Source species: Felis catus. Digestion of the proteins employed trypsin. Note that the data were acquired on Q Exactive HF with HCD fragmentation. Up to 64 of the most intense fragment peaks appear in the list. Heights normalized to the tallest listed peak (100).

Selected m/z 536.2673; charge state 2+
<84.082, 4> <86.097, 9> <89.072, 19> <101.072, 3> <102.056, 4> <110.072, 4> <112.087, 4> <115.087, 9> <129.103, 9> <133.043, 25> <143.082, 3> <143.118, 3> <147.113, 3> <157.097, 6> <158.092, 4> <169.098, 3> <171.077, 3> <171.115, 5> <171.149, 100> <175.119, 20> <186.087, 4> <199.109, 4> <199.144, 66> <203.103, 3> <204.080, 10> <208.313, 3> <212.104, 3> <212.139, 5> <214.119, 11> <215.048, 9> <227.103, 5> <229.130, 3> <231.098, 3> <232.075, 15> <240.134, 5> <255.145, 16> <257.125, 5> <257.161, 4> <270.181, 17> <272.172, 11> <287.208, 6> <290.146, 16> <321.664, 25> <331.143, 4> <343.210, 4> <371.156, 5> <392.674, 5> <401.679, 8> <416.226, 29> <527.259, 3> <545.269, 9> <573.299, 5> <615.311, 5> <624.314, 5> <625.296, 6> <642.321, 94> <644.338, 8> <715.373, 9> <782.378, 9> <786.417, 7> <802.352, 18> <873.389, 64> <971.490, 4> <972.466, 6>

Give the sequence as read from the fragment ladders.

At charge 2+, a precursor m/z of 536.2673 gives a neutral mass of 1070.520 Da.

Start at 19.018 (water plus a proton) and follow the y series from the C-terminus:
y1 175.119: +156.101 = R
y2 272.172: +97.053 = P
y4 416.226: +144.054 = possibly G + S (order not shown)
y5 545.269: +129.043 = E
y6 642.321: +97.052 = P
y7 802.352: +160.031 = C(+57.02)
y8 873.389: +71.037 = A
y9 972.466: +99.077 = V
Beyond the last y ion, up to the whole peptide (MH+): 99.06 = V

The b-ion series, read from the N-terminus, with a start of 1.007 (one proton):
b2 199.144: +198.137 = perhaps V + V
b3 270.181: +71.037 = A
b5 527.259: +257.078 = possibly C(+57.02) + P (order not shown)

So far the sequence reads VVAC[Carbamidomethyl]PE(144.054 Da)PR, with masses in place of the unread parts.

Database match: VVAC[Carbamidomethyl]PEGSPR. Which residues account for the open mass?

144.054 Da is GS, whose residues add up to 144.053.
Its calculated mass is 1070.518 Da, and the precursor gives 1070.520.

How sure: very high, 99%
Explained peaks:
  175.119 y1
  272.172 y2
  416.226 y4
  545.269 y5
  642.321 y6
  321.664 y6²⁺
  802.352 y7
  401.679 y7²⁺
  873.389 y8
  972.466 y9
  199.144 b2
  270.181 b3
  527.259 b5
  158.092 y1-NH3
  255.145 y2-NH3
  624.314 y6-H2O
  625.296 y6-NH3
  392.674 y7-H2O²⁺
  171.149 a2
  143.118 VA-CO internal
  171.115 VA internal
  199.109 PE-CO internal
  204.080 AC[Carbamidomethyl]-CO internal
  227.103 PE internal
  232.075 AC[Carbamidomethyl] internal
  331.143 VAC[Carbamidomethyl] internal
  371.156 PEGS internal
  102.056 imm(E)
  112.087 imm(R-NH3)
  133.043 imm(C(cam))